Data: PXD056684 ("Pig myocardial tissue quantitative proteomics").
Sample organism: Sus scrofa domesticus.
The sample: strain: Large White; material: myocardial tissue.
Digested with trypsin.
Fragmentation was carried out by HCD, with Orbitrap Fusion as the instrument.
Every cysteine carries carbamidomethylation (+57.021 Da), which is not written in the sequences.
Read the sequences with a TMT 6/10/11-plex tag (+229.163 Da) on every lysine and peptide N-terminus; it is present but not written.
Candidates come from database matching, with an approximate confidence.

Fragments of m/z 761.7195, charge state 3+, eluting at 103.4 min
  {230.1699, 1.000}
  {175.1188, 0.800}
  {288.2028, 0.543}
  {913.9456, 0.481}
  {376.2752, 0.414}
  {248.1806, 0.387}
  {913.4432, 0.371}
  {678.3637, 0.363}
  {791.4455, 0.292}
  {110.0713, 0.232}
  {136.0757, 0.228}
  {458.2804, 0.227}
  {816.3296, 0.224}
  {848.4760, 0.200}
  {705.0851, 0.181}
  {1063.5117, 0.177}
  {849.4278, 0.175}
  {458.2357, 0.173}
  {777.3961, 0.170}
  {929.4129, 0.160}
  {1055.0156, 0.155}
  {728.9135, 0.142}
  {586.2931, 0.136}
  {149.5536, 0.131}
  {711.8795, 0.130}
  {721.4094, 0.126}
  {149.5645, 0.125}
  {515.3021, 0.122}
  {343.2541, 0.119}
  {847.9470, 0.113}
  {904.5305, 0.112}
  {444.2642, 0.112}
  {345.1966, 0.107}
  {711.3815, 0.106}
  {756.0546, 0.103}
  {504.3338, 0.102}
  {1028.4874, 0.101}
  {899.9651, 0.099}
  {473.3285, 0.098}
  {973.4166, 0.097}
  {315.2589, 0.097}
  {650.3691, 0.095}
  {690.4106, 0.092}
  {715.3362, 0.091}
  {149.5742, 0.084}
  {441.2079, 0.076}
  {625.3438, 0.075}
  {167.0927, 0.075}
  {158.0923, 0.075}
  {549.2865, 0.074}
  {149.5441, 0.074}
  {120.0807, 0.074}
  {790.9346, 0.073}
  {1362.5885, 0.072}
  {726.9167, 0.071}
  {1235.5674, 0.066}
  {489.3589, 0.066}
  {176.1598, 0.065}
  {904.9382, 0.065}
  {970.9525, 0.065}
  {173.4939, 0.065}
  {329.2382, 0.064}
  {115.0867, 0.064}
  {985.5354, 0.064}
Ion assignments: 175.1188 [y1]; 458.2357 [y4]; 586.2931 [y5]; 715.3362 [y6]; 973.4166 [y8]; 913.4432 [y15 2+]; 970.9525 [y16 2+]; 343.2541 [b1]; 458.2804 [b2]; 515.3021 [b3]; 678.3637 [b4]; 791.4455 [b5]; 904.5305 [b6]; 849.4278 [b12 2+]; 1055.0156 [b16 2+]; 158.0923 [y1-NH3]; 441.2079 [y4-NH3]; 1362.5885 [y11-NH3]; 711.3815 [b10-H2O 2+]; 711.8795 [b10-NH3 2+]; 904.9382 [b13-NH3 2+]; 315.2589 [a1]; 650.3691 [a4]; 136.0757 [immonium Y]; 230.1699 [cleaved tag]; 913.9456 [y15 2+ isotope]
Best candidate: IDGYIISYREEEQPADR (firm, 99%)
Formula: C97[13C]4H156N25[15N]O34 | Precursor mass error: -0.7 ppm | Matched intensity: 52% | Precursor neutral mass: 2282.137 Da | Order taken from the database: S7-R9, P14-D16